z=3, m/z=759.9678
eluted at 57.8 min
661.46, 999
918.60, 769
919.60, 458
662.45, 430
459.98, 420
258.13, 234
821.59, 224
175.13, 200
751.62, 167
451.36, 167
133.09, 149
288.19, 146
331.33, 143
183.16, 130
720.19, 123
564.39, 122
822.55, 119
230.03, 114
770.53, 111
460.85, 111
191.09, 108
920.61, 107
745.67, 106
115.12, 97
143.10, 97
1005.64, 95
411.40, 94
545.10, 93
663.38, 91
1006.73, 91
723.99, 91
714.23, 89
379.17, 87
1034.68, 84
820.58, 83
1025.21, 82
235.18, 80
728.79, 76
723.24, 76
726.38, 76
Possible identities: {"SMC[Carbamidomethyl]GC[Carbamidomethyl]SGTSDDDSPC[Carbamidomethyl]PLYLR": 0.90}
Modifications: carbamidomethylation on C3, carbamidomethylation on C5 and carbamidomethylation on C15; Explained intensity: 65%; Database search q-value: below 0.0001; Protein: Microneme protein MIC2 (MIC2, S8F9G8); Protein's organism: Toxoplasma gondii; Measured neutral mass: 2276.882 Da; Order taken from the database: S1-C3, G4-D12
Ion assignments: 175.13 [y1 +R]; 288.19 [y2 +L]; 451.36 [y3 +Y]; 564.39 [y4 +L]; 661.46 [y5 +P]; 331.33 [y5++]; 821.59 [y6 +C[Carbamidomethyl]]; 411.40 [y6++]; 918.60 [y7 +P]; 459.98 [y7++]; 1005.64 [y8 +S]; 379.17 [b3 +SMC[Carbamidomethyl]]; 723.24 [b7-NH3]; 191.09 [a2]; 662.45 [y5 M+1]; 822.55 [y6 M+1]; 919.60 [y7 M+1]

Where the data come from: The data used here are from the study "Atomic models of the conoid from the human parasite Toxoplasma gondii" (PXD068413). Organism(s): Toxoplasma gondii. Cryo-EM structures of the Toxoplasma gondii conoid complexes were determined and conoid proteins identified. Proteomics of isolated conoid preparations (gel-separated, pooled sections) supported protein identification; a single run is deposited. The proteins had been digested by trypsin. Acquisition was done on Orbitrap Eclipse. Fragments were measured at unit resolution, so match them within 0.5 m/z.